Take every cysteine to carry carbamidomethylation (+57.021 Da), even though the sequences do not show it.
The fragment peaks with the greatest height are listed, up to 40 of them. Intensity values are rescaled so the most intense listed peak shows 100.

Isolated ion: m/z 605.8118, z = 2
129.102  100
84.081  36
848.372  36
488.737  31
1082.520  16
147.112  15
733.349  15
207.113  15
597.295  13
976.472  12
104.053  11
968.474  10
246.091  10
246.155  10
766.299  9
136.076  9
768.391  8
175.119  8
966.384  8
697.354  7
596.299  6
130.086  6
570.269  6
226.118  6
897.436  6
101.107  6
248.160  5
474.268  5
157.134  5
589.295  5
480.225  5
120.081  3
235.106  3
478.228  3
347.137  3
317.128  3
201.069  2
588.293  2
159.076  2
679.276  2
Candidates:
  KNAEATGGSFTK [strong]
Modifications: none
Monoisotopic mass: 1209.5990 Da
Error: +8.3 ppm
Cleavages seen: 8 of 11
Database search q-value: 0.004
Peak labels: 84.081 is immonium K-NH3; 101.107 is a(1); 120.081 is immonium F; 129.102 is y(1)-H2O; 130.086 is y(1)-NH3; 147.112 is y(1); 226.118 is b(2)-NH3; 248.160 is y(2); 596.299 is y(6); 597.295 is p-NH3²⁺; 697.354 is y(7); 768.391 is y(8); 897.436 is y(9); 968.474 is y(10); 1082.520 is y(11)
Likely co-fragmented peptide: AYKDGSDVEAR (2+), giving 175.119 is y(1); 235.106 is b(2); 246.155 is y(2); 474.268 is y(4); 478.228 is b(4); 589.295 is y(5); 733.349 is y(7); 848.372 is y(8); 976.472 is y(9)

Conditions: Protease used: trypsin.